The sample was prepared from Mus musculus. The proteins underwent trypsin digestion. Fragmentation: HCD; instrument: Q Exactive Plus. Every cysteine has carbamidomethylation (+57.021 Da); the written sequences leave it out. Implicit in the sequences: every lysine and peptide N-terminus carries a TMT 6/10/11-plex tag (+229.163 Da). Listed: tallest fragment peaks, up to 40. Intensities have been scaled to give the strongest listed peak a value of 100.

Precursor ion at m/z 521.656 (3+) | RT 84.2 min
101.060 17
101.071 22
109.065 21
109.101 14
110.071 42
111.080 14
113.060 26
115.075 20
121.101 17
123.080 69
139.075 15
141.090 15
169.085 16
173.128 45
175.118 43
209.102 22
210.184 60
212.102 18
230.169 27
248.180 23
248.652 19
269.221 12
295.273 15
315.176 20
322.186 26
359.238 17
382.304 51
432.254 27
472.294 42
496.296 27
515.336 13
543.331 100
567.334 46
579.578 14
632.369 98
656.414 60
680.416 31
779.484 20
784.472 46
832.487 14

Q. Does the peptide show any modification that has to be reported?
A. No, there is none to report.

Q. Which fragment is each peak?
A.
b3+	543.33
b4+	656.41
y5+	567.33
b5+	784.47
y1+	175.12
b2+	472.29
Imm-H	110.07
y6+	680.42
y4+	496.30
whole tag	230.17
internal LAH	322.19
Imm-Q	101.07
internal AH	209.10
y7+	779.48
y4++	248.65
y3+	359.24
a3+	515.34

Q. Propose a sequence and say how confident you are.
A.
#1 LEALQVLAHLAR (confidence 99%)

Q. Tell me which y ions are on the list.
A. y1, y3, y4, y5, y6 and y7.